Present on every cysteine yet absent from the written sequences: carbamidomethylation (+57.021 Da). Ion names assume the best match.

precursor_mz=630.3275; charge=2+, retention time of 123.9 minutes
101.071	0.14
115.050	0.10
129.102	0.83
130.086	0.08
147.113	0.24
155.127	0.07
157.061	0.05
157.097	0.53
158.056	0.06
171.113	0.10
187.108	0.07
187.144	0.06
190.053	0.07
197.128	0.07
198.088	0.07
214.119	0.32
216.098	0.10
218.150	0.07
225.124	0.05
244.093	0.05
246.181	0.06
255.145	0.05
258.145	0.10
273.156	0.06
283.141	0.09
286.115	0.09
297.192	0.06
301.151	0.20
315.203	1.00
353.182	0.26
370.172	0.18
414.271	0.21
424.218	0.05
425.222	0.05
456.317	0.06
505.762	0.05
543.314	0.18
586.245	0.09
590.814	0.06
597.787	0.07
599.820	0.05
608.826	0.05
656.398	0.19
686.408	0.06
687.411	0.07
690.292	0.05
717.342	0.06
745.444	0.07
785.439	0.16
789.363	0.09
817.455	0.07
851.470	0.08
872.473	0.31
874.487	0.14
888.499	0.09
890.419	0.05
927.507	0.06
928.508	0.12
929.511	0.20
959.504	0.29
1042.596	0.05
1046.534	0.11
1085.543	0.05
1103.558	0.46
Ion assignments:
147.113 → y1
218.150 → y2
315.203 → y3
414.271 → y4
543.314 → y5
656.398 → y6
785.439 → y7
872.473 → y8
959.504 → y9
1046.534 → y10
1103.558 → y11
157.097 → b1
214.119 → b2
301.151 → b3
717.342 → b7
130.086 → y1-NH3
297.192 → y3-H2O
1085.543 → y11-H2O
283.141 → b3-H2O
370.172 → b4-H2O
586.245 → b6-H2O
129.102 → a1
273.156 → a3
197.128 → VP internal
Potential peptides:
1) [Carbamyl]-LGSSSEIEVPAK	very strong, 99%
Formula: C53H90N14O21 | Matched intensity: 65% | Bond coverage: 11 of 11 | Protein's organism: Homo sapiens | Stretches of unproven order: none

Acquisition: Sampled organism(s): Homo sapiens. Conditions of this sample: material: cells; strain: 143B.TK- and its rho0 derivative (mixed); method: SILAC labelling, Q Exactive; silac mix: rho0 cells versus parental 143B.TK- cells. The protease used was trypsin. Spectra were acquired by HCD fragmentation.